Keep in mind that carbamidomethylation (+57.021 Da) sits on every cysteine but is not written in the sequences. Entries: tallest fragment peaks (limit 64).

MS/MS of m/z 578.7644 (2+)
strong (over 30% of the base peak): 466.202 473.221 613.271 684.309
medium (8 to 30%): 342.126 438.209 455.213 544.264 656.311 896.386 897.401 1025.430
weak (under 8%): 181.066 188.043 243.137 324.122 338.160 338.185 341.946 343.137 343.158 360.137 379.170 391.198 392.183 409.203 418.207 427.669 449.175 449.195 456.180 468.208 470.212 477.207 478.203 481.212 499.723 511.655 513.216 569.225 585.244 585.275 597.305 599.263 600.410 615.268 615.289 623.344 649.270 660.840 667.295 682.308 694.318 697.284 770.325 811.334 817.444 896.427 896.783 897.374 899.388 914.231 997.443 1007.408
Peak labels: 243.137 (b_2) | 338.185 (y_2) | 449.195 (y_7-NH3(2+)) | 455.213 (b_4-H2O) | 473.221 (b_4) | 513.216 (y_8-H2O(2+)) | 667.295 (y_5-NH3) | 684.309 (y_5) | 896.386 (y_7-H2O) | 897.374 (y_7-NH3) | 1025.430 (y_8-H2O)
Sequence: LETEMQSYR, probability 70%
Observed mass: 1155.514 Da

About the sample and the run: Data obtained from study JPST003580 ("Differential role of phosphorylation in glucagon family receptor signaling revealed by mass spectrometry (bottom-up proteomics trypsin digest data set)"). Taxon: Homo sapiens. Sample details: strain: FreeStyle 293-F; material: cells; treatment: vehicle (DMSO); time: 10 min. Enzyme used for proteolysis: trypsin.